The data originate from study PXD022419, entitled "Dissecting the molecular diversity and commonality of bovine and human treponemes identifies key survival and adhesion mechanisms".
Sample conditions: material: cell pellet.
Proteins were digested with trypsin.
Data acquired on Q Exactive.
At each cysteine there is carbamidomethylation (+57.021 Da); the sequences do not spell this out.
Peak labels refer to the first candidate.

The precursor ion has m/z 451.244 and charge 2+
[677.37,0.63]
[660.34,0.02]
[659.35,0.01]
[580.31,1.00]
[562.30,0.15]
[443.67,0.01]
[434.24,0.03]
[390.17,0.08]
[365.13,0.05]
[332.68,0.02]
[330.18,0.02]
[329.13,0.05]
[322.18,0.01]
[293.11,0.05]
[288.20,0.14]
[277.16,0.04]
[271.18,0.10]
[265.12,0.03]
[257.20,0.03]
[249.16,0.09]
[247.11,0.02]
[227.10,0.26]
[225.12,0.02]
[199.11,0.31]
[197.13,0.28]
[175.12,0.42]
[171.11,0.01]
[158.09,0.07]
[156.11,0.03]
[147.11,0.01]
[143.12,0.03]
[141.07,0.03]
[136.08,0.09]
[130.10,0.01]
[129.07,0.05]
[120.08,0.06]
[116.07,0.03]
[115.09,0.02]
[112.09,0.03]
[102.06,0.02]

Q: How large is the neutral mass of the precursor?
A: The neutral mass is 900.473 Da, from (m/z − 1.00728) × 2.

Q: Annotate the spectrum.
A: 175.12 (y1) | 288.20 (y2) | 580.31 (y4) | 677.37 (y5) | 225.12 (b2) | 322.18 (b3) | 158.09 (y1-NH3) | 271.18 (y2-NH3) | 434.24 (y3-NH3) | 562.30 (y4-H2O) | 659.35 (y5-H2O) | 660.34 (y5-NH3) | 330.18 (y5-H2O++) | 197.13 (a2) | 199.11 (int. PE-CO) | 227.10 (int. PE) | 249.16 (int. YI-CO) | 265.12 (int. EY-CO) | 277.16 (int. YI) | 293.11 (int. EY) | 390.17 (int. PEY) | 102.06 (immonium E) | 112.09 (immonium R-NH3) | 136.08 (immonium Y)

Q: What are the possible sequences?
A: [-17.0265]-QLPEYIR
Assignment confidence: fairly high, 95%
Other possibilities: none found

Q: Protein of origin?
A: Sodium/glutamate symporter (HMPREF9195_01353, A0AA87NSY3, Treponema medium), residues 199 to 205.

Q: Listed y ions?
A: y1, y2, y4 and y5.

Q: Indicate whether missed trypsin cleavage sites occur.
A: None present.

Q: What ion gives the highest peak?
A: For m/z 580.31, the assignment is y4: the last 4 residues (EYIR), charge 1+.